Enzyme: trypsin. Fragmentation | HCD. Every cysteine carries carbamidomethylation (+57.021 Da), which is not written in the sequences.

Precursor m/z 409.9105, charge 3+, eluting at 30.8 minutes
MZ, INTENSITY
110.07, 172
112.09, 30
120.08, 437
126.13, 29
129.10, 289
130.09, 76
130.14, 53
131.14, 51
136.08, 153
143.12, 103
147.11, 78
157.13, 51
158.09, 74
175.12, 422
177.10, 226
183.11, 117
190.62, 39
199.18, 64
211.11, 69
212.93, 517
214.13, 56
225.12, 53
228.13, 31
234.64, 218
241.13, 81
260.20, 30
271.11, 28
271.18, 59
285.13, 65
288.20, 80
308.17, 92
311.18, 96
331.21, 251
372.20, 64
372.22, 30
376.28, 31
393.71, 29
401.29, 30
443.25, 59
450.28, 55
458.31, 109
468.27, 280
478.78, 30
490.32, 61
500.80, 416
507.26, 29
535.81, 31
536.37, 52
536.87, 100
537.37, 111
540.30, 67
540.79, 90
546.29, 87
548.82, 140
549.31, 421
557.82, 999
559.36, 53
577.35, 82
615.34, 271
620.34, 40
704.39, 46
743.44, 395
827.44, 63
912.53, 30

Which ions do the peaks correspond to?
175.12 y(1) +R
288.20 y(2) +L
401.29 y(3) +L
458.31 y(4) +G
559.36 y(5) +T
743.44 y(7) +PS
372.22 y(7)^2+
450.28 y(8)^2+ +R
500.80 y(9)^2+ +T
557.82 y(10)^2+ +N
228.13 b(2) +LN
827.44 b(8)
158.09 y(1)-NH3
271.18 y(2)-NH3
548.82 y(10)-H2O^2+
549.31 y(10)-NH3^2+
211.11 b(2)-NH3
372.20 int NTR
112.09 imm(R-NH3)

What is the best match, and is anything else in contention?
LNTRPSTGLLR
Assignment confidence: very strong, 99%

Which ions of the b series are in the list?
b2 and b8.

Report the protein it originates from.
Histone-lysine N-methyltransferase, H3 lysine-79 specific (DOT1L, Q8TEK3, Homo sapiens), residues 98 to 108.

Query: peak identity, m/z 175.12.
You are looking at y(1) at m/z 175.12, which corresponds to the last residue (R), charge 1+.

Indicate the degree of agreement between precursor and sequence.
Theory gives m/z 409.9104; the error is then +0.1 ppm.